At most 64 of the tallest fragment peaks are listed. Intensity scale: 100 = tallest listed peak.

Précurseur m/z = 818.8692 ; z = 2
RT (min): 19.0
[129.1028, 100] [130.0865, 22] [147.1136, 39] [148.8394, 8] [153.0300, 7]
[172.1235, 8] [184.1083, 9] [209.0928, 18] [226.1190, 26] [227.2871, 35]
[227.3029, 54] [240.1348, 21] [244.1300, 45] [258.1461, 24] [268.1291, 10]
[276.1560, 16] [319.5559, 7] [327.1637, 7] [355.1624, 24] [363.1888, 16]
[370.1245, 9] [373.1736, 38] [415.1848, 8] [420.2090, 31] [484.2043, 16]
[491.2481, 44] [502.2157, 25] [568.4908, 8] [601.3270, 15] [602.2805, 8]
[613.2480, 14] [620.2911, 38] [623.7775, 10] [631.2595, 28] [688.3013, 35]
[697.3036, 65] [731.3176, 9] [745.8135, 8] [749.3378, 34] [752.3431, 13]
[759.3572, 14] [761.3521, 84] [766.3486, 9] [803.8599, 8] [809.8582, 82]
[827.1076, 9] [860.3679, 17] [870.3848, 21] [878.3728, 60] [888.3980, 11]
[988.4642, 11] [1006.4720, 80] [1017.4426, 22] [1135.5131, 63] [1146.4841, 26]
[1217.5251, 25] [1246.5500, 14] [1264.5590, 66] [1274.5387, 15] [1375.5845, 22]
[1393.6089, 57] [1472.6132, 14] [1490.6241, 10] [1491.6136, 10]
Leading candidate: DKEEEKEEEAGSEK
Confidence: 90%
Formula: C65H105N17O32; Monoisotopic mass: 1635.7112 Da; Precursor mass error: +7.8 ppm; Cleavages seen: 13 of 13; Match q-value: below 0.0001; Neutral mass: 1635.724 Da; Residues the ladder does not order: none
Fragment ions: 129.1028 (y1-H2O+) | 130.0865 (y1-NH3+) | 147.1136 (y1+) | 226.1190 (b2-H2O+) | 244.1300 (b2+) | 258.1461 (y2-H2O+) | 276.1560 (y2+) | 355.1624 (b3-H2O+) | 363.1888 (y3+) | 373.1736 (b3+) | 420.2090 (y4+) | 484.2043 (b4-H2O+) | 491.2481 (y5+) | 502.2157 (b4+) | 602.2805 (y6-H2O+) | 613.2480 (b5-H2O+) | 620.2911 (y6+) | 623.7775 (y11-H2O++) | 631.2595 (b5+) | 688.3013 (y12-H2O++) | 697.3036 (y12++) | 731.3176 (y7-H2O+) | 745.8135 (b13++) | 749.3378 (y7+) | 752.3431 (y13-H2O++) | 759.3572 (b6+) | 761.3521 (y13++) | 809.8582 (precursor-H2O++) | 860.3679 (y8-H2O+) | 870.3848 (b7-H2O+) | 878.3728 (y8+) | 888.3980 (b7+) | 988.4642 (y9-H2O+) | 1006.4720 (y9+) | 1017.4426 (b8+) | 1135.5131 (y10+) | 1146.4841 (b9+) | 1217.5251 (b10+) | 1246.5500 (y11-H2O+) | 1264.5590 (y11+) | 1274.5387 (b11+) | 1375.5845 (y12-H2O+) | 1393.6089 (y12+) | 1472.6132 (b13-H2O+) | 1490.6241 (b13+)

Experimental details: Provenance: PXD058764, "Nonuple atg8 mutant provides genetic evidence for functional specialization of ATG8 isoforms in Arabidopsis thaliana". The sample comes from Arabidopsis thaliana. The sample: strain: Col-0; material: seedlings, 7-day-old; extract: streptavidin pull-down of biotinylated proteins, on-bead trypsin digest. Proteins were proteolysed with trypsin. Instrument: Orbitrap Exploris 480 (fragmentation by HCD).